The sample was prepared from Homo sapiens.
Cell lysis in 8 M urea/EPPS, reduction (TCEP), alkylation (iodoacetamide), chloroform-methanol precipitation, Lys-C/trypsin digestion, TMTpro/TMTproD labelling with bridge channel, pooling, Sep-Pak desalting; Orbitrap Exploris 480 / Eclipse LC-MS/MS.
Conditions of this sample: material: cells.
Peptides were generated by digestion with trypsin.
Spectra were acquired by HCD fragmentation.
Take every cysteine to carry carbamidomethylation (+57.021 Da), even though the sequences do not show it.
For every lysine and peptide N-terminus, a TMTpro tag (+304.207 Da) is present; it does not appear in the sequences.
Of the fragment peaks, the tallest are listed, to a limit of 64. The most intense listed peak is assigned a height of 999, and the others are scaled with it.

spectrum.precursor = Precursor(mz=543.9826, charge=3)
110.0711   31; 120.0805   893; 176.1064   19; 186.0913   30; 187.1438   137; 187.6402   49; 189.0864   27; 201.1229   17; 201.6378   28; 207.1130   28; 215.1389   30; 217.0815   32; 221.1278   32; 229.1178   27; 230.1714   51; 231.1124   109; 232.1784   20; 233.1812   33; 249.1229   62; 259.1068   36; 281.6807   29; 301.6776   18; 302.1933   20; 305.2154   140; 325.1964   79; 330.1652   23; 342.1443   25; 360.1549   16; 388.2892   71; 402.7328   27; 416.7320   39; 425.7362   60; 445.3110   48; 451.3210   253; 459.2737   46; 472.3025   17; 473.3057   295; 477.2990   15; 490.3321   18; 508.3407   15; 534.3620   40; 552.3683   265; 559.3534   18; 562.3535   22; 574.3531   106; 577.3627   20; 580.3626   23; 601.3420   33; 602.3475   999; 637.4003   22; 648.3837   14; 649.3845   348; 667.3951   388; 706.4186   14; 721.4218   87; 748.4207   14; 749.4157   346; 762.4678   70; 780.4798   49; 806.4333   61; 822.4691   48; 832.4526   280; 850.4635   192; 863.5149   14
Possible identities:
  PAEFTIDTK	confident, 99%
Modifications: only the fixed ones; Elemental formula: C62[13C]14H122N12[15N]4O22; Precursor mass error: -0.7 ppm; Explained intensity: 85%; Cleavages seen: 7 of 8; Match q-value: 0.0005; Protein: Filamin-B (FLNB, O75369); Species: Homo sapiens; Measured neutral mass: 1628.926 Da; Order taken from the database: P1-A2
Explained peaks:
immonium F 120.0805
int. TI-CO 187.1438
int. DT-CO 189.0864
int. ID-CO 201.1229
int. TI 215.1389
int. DT 217.0815
int. FT-CO 221.1278
int. ID 229.1178
int. FT-H2O 231.1124
int. FT 249.1229
tag ion 305.2154
y3-H2O^2+ 325.1964
int. TID 330.1652
a2 445.3110
y1 451.3210
b2 473.3057
y2-H2O 534.3620
y2 552.3683
a3 574.3531
b3 602.3475
y3-H2O 649.3845
y3 667.3951
a4 721.4218
b4 749.4157
y4-H2O 762.4678
y4 780.4798
a5 822.4691
b5-H2O 832.4526
b5 850.4635
y5-H2O 863.5149